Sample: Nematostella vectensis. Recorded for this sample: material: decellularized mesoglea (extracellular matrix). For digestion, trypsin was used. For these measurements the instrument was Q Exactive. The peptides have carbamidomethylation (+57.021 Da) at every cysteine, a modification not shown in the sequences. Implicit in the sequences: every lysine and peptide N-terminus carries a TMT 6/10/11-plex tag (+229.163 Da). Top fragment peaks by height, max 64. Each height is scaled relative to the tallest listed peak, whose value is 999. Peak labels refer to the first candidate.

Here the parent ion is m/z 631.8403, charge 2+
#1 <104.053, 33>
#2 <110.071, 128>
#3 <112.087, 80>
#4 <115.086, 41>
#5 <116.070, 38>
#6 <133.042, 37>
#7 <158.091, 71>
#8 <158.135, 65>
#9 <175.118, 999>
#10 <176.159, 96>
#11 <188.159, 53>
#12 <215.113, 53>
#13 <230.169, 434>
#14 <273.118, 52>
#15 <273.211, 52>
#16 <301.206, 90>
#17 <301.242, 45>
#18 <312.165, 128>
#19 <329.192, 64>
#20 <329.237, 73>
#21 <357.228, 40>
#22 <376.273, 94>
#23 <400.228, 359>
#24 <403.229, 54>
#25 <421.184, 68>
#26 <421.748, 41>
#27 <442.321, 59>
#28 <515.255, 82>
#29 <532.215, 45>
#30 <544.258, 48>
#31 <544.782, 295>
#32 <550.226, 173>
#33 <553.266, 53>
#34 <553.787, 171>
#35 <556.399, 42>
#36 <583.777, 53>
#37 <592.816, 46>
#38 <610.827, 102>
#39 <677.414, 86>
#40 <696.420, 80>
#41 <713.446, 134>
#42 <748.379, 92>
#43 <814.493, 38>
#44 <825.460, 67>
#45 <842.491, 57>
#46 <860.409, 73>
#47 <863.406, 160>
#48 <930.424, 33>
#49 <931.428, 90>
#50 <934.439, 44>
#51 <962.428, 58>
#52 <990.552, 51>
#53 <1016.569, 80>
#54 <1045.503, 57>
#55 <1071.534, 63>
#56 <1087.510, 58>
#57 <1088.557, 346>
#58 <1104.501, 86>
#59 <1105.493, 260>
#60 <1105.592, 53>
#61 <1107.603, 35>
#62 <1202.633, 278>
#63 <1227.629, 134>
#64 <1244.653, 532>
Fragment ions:
mz,ion
175.118,y1
421.184,y3
550.226,y4
934.439,y7
329.237,b1
442.321,b2
713.446,b4
357.228,b4(2+)
842.491,b5
421.748,b5(2+)
1088.557,b7
544.782,b7(2+)
158.091,y1-NH3
273.118,y2-NH3
532.215,y4-H2O
696.420,b4-NH3
825.460,b5-NH3
1071.534,b7-NH3
301.242,a1
814.493,a5
104.053,Imm-M
112.087,Imm-R-NH3
230.169,cleaved tag
Peptide: VIRDEMDR
Conf.: 95%
Modifications: only the fixed ones
Matched intensity: 45%
Precursor neutral mass: 1261.666 Da
Order taken from the database: R3-D4, M6-D7